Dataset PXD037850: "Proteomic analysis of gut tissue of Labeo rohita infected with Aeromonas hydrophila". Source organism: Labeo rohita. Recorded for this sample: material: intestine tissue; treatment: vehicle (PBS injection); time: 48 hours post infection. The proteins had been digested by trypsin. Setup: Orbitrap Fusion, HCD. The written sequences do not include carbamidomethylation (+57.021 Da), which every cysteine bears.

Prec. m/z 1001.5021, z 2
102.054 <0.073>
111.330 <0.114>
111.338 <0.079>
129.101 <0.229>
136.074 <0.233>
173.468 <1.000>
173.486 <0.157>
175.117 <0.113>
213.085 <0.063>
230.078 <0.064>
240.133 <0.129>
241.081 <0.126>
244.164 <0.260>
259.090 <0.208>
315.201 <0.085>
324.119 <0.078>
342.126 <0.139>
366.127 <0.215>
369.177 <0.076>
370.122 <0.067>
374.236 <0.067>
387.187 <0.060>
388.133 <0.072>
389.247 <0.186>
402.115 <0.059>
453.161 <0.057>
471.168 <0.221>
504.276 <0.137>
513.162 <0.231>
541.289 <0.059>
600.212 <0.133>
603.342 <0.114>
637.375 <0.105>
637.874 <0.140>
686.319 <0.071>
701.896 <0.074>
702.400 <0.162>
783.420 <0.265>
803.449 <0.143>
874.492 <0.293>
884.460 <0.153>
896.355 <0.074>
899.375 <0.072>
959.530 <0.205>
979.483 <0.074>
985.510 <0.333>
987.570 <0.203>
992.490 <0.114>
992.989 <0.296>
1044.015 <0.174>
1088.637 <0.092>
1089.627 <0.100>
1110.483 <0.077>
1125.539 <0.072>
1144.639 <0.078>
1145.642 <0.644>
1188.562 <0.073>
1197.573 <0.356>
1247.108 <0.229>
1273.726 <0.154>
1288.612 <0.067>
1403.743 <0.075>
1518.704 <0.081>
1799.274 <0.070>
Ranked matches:
#1 [Gln->pyro-Glu]-QTEEEEKGTIATVVDTLR [high]
PTMs: cyclisation to pyroglutamate on the N-terminus
Molecular formula: C84H140N22O34
Mass error: -0.3 ppm
Share of listed intensity explained: 41%
Backbone bonds with an ion: 15 of 17
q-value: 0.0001
Residues the ladder does not order: Q1-T2, T16-L17
Peak identities: 175.12 = y1+ | 389.25 = y3+ | 504.28 = y4+ | 603.34 = y5+ | 702.40 = y6+ | 803.45 = y7+ | 874.49 = y8+ | 987.57 = y9+ | 1088.64 = y10+ | 1145.64 = y11+ | 1273.73 = y12+ | 637.38 = y12++ | 701.90 = y13++ | 213.09 = b2+ | 342.13 = b3+ | 471.17 = b4+ | 600.21 = b5+ | 324.12 = b3-H2O+ | 453.16 = b4-H2O+ | 896.36 = b8-H2O+ | 1110.48 = b10-H2O+ | 992.49 = precursor-H2O++ | 992.99 = precursor-NH3++ | 370.12 = int. EEE-H2O | 387.19 = int. EEK | 388.13 = int. EEE | 102.05 = imm E | 637.87 = y12++ M+1